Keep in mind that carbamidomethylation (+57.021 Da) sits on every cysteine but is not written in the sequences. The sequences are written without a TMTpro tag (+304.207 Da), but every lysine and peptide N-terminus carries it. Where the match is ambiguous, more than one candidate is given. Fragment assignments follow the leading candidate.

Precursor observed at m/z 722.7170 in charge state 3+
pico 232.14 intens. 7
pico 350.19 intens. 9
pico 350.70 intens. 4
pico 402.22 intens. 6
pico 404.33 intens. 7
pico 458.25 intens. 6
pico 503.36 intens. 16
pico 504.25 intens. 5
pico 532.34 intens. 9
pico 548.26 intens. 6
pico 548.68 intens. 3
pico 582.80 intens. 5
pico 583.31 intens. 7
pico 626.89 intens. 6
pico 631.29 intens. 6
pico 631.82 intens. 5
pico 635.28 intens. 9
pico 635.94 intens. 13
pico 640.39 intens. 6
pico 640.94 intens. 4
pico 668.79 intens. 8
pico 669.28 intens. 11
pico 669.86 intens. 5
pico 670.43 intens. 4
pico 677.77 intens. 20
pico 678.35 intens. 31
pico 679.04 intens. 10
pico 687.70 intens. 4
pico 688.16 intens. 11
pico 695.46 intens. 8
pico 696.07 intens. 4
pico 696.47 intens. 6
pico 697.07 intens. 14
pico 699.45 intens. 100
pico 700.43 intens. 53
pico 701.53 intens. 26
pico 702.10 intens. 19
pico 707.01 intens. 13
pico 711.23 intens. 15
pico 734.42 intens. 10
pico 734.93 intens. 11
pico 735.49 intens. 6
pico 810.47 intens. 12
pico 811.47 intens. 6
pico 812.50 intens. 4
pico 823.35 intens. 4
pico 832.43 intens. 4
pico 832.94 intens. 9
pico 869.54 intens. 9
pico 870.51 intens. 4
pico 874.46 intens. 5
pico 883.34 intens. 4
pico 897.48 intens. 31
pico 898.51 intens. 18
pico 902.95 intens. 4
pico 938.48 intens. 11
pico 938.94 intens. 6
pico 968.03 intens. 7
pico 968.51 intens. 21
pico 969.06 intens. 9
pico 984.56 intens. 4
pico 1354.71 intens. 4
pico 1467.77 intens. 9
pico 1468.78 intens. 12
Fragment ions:
y2 232.14
y7(2+) 350.19
y4 402.22
b1 404.33
y5 503.36
y5+i 504.25
b2 532.34
y13(2+) 635.28
b9-H2O(2+) 640.39
b10(2+) 677.77
y14(2+) 679.04
b3 695.46
y7 699.45
y7+i 700.43
b11(2+) 734.42
b4 810.47
b4+i 811.47
b13(2+) 832.43
y9 869.54
y9+i 870.51
b5 897.48
b5+i 898.51
b16(2+) 968.03
y10 984.56
b10 1354.71
b11 1467.77
Proposed peptides:
  VQYDSPTSDGLPVTGIGR [0.99]
Molecular formula: C88[13C]7H153N23[15N]2O32
Monoisotopic mass: 2165.1289 Da
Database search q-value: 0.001
Order taken from the database: P6-S8, P12-V13, G15-I16, G17-R18

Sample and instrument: The specimen is from Streptomyces formicae. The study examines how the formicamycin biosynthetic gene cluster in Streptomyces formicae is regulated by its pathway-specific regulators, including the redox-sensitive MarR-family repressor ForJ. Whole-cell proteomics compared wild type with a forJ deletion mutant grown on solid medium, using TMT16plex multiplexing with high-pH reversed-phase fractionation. Sample conditions: material: whole-cell biomass; medium: SFM agar; time: 5 days growth. Peptides were produced with trypsin as the protease. MS2 spectra: CID, acquired on Orbitrap Eclipse. Fragment m/z values are accurate only to about 0.5.